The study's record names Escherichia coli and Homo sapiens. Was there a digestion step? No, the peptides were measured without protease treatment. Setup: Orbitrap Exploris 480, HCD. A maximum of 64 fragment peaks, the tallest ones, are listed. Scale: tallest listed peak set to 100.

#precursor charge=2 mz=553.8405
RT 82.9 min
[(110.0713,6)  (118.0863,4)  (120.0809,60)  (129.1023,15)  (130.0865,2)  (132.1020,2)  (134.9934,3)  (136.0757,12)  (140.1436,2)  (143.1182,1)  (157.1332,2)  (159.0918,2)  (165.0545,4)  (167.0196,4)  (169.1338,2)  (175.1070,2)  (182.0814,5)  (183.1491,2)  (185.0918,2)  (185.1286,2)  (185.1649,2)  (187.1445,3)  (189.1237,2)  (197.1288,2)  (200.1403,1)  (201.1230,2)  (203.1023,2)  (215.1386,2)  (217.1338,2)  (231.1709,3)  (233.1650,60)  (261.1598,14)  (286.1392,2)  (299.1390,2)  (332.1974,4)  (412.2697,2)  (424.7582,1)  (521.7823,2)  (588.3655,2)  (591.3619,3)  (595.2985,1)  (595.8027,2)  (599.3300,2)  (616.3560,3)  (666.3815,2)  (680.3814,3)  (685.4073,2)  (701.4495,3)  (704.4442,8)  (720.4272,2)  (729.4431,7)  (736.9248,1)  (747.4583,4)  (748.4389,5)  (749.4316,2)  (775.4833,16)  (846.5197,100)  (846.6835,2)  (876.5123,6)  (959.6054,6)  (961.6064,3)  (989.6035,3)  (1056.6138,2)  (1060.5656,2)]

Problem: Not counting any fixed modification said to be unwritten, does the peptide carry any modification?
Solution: No modifications to list.

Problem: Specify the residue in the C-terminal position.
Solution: V = valine.

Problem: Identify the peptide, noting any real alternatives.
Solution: FIAAIRGFLV [near certain]

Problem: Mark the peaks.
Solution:
* 118.0863 = y1
* 231.1709 = y2
* 591.3619 = y5
* 704.4442 = y6
* 775.4833 = y7
* 846.5197 = y8
* 959.6054 = y9
* 261.1598 = b2
* 332.1974 = b3
* 729.4431 = b7
* 876.5123 = b8
* 989.6035 = b9
* 233.1650 = a2
* 701.4495 = a7
* 157.1332 = internal-IA-CO
* 185.1286 = internal-IA
* 412.2697 = internal-AAIR
* 120.0809 = immonium F